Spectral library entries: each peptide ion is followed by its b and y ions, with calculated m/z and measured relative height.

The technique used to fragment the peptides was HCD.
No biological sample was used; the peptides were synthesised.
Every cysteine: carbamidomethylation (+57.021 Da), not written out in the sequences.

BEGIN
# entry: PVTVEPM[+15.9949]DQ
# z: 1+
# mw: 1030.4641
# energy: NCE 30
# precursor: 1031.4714
#m/z,RA,ion
147.076,1.0,y1
197.128,6.0,b2
262.103,3.0,y2
298.176,13.0,b3
397.245,7.0,b4
409.139,9.0,y3
506.192,100.0,y4
526.287,17.0,b5
623.340,3.0,b6
635.234,4.0,y5
770.375,1.0,b7
835.350,1.0,y7
885.402,3.0,b8
END

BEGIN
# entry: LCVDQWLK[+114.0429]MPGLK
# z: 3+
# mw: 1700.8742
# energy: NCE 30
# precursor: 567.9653
#m/z,RA,ion
147.113,17.0,y1
260.197,5.0,y2
274.122,46.0,b2
317.218,8.0,y3
373.190,9.0,b3
394.228,7.0,y6 2+
414.271,100.0,y4
450.770,15.0,y7 2+
488.217,7.0,b4
543.810,6.0,y8 2+
545.312,59.0,y5
607.839,7.0,y9 2+
616.276,19.0,b5
665.353,14.0,y10 2+
714.887,27.0,y11 2+
787.449,95.0,y6
794.902,29.0,y12 2+
802.355,27.0,b6
900.534,48.0,y7
915.439,7.0,b7
1086.613,28.0,y8
1214.671,4.0,y9
1329.698,5.0,y10
END

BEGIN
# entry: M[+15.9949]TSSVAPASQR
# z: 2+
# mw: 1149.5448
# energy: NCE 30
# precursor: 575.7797
#m/z,RA,ion
175.119,7.0,y1
249.090,63.0,b2
279.653,5.0,y5 2+
303.178,1.0,y2
336.122,9.0,b3
390.210,2.0,y3
423.154,5.0,b4
461.247,8.0,y4
558.299,100.0,y5
593.260,1.0,b6
629.337,90.0,y6
728.405,38.0,y7
815.437,53.0,y8
902.469,73.0,y9
1003.517,14.0,y10
END

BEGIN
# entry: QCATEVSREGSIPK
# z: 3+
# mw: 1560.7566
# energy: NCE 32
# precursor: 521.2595
#m/z,RA,ion
147.113,16.0,y1
244.166,100.0,y2
289.096,6.0,b2
357.250,2.0,y3
360.134,1.0,b3
393.727,2.0,y7 2+
437.243,14.0,y8 2+
486.777,30.0,y9 2+
501.303,3.0,y5
551.299,28.0,y10 2+
601.822,51.0,y11 2+
603.264,3.0,b11 2+
637.341,74.0,y12 2+
708.333,9.0,b13 2+
717.356,11.0,y13 2+
873.479,3.0,y8
972.547,2.0,y9
1205.521,2.0,b11
END

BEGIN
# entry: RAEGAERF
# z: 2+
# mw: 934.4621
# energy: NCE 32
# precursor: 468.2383
#m/z,RA,ion
166.086,37.0,y1
322.187,29.0,y2
357.188,34.0,b3
385.699,47.0,b7 2+
414.210,18.0,b4
485.247,59.0,b5
579.289,47.0,y5
614.289,100.0,b6
708.331,46.0,y6
779.368,49.0,y7
END

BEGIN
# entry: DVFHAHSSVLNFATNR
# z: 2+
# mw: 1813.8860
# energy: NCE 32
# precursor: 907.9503
#m/z,RA,ion
175.119,52.4,y1
215.103,9.5,b2
390.210,14.3,y3
461.247,14.3,y4
499.230,90.5,b4
570.267,76.2,b5
604.296,4.8,b11 2+
608.315,9.5,y5
623.320,23.8,y11 2+
658.839,9.5,y12 2+
707.326,19.0,b6
722.358,23.8,y6
727.368,47.6,y13 2+
794.358,9.5,b7
800.903,23.8,y14 2+
835.442,28.6,y7
850.437,52.4,y15 2+
934.510,14.3,y8
1021.543,42.8,y9
1108.575,81.0,y10
1245.633,100.0,y11
1316.671,61.9,y12
END

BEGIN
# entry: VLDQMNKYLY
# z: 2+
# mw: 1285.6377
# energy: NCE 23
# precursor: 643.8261
#m/z,RA,ion
182.081,74.0,y1
213.160,25.0,b2
295.165,31.0,y2
328.187,8.0,b3
415.215,4.0,b7 2+
456.245,7.0,b4
458.229,3.0,y3
480.236,1.0,y7 2+
496.747,37.0,b8 2+
537.750,4.0,y8 2+
553.289,31.0,b9 2+
586.324,4.0,y4
587.286,6.0,b5
594.292,4.0,y9 2+
700.366,15.0,y5
701.329,5.0,b6
829.424,21.0,b7
831.407,13.0,y6
959.466,9.0,y7
992.487,100.0,b8
1074.492,51.0,y8
1105.571,87.0,b9
1187.577,5.0,y9
END

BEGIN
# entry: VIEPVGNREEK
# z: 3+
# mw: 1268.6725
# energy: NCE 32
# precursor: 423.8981
#m/z,RA,ion
147.113,16.0,y1
213.160,27.0,b2
276.155,12.0,y2
342.202,2.0,b3
366.685,16.0,y6 2+
405.198,1.0,y3
416.220,11.0,y7 2+
464.746,100.0,y8 2+
529.267,8.0,y9 2+
561.299,4.0,y4
585.809,3.0,y10 2+
675.342,6.0,y5
732.363,80.0,y6
831.432,38.0,y7
928.485,29.0,y8
END

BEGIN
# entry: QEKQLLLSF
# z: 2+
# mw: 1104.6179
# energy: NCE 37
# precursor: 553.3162
#m/z,RA,ion
166.086,100.0,y1
253.118,84.0,y2
258.108,5.0,b2
314.177,3.0,b5 2+
366.202,2.0,y3
370.719,2.0,b6 2+
386.203,7.0,b3
514.262,6.0,b4
627.346,11.0,b5
740.430,7.0,b6
853.514,1.0,b7
END

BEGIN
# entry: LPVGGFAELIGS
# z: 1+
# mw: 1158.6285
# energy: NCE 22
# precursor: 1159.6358
#m/z,RA,ion
571.324,7.0,b6
642.361,9.0,b7
771.404,26.0,b8
793.409,1.0,y8
850.430,6.0,y9
884.488,55.0,b9
949.499,2.0,y10
997.572,100.0,b10
1046.552,3.0,y11
1054.593,24.0,b11
END

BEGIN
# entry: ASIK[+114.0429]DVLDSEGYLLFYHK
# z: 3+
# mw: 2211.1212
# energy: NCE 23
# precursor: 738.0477
#m/z,RA,ion
147.113,18.1,y1
159.076,13.9,b2
272.160,4.2,b3
284.172,15.3,y2
354.197,2.8,y5 2+
410.739,12.5,y6 2+
447.235,25.0,y3
478.756,5.6,b8 2+
492.271,9.7,y7 2+
514.298,41.7,b4
520.782,27.8,y8 2+
522.272,5.6,b9 2+
585.303,5.6,y9 2+
586.793,5.6,b10 2+
594.303,56.9,y4
615.304,12.5,b11 2+
628.819,34.7,y10 2+
629.325,36.1,b5
686.333,41.7,y11 2+
696.836,18.1,b12 2+
707.388,61.1,y5
728.394,27.8,b6
742.875,36.1,y12 2+
753.378,23.6,b13 2+
792.409,29.2,y13 2+
809.920,15.3,b14 2+
820.472,50.0,y6
841.478,19.4,b7
849.922,100.0,y14 2+
883.454,6.9,b15 2+
956.505,19.4,b8
964.986,4.2,b16 2+
970.991,95.8,y15 2+
983.535,16.7,y7
1027.533,20.8,y16 2+
1033.515,12.5,b17 2+
1040.556,36.1,y8
1043.537,6.9,b9
1169.599,4.2,y9
1172.579,8.3,b10
1256.631,5.6,y10
1371.658,5.6,y11
1392.664,11.1,b12
1505.748,4.2,b13
END

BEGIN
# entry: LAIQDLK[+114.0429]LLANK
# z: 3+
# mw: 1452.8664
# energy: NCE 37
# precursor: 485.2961
#m/z,RA,ion
147.113,34.0,y1
185.128,86.0,b2
261.156,74.0,y2
298.213,16.0,b3
332.193,100.0,y3
400.753,3.0,y6 2+
426.271,4.0,b4
445.277,94.0,y4
457.295,5.0,y7 2+
541.298,21.0,b5
558.361,83.0,y5
654.382,8.0,b6
670.898,1.0,y11 2+
800.499,25.0,y6
896.520,8.0,b7
913.583,13.0,y7
1009.604,2.0,b8
1028.610,29.0,y8
1156.668,10.0,y9
END

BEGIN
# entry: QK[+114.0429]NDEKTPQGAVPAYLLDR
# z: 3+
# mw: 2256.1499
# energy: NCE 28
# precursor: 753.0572
#m/z,RA,ion
175.119,5.0,y1
371.204,2.0,b2
403.230,1.0,y3
424.237,25.0,y7 2+
473.771,3.0,y8 2+
485.247,1.0,b3
516.314,3.0,y4
528.259,1.0,b8 2+
592.289,2.0,b9 2+
650.356,18.0,y12 2+
656.318,4.0,b11 2+
679.377,6.0,y5
700.880,3.0,y13 2+
705.852,7.0,b12 2+
729.316,2.0,b5
750.414,6.0,y6
764.928,2.0,y14 2+
829.449,4.0,y15 2+
847.467,100.0,y7
857.411,1.0,b6
886.963,2.0,y16 2+
943.984,7.0,y17 2+
946.536,9.0,y8
958.459,3.0,b7
1017.573,4.0,y9
1074.594,15.0,y10
1202.653,2.0,y11
1299.706,7.0,y12
1400.753,1.0,y13
1410.697,1.0,b12
END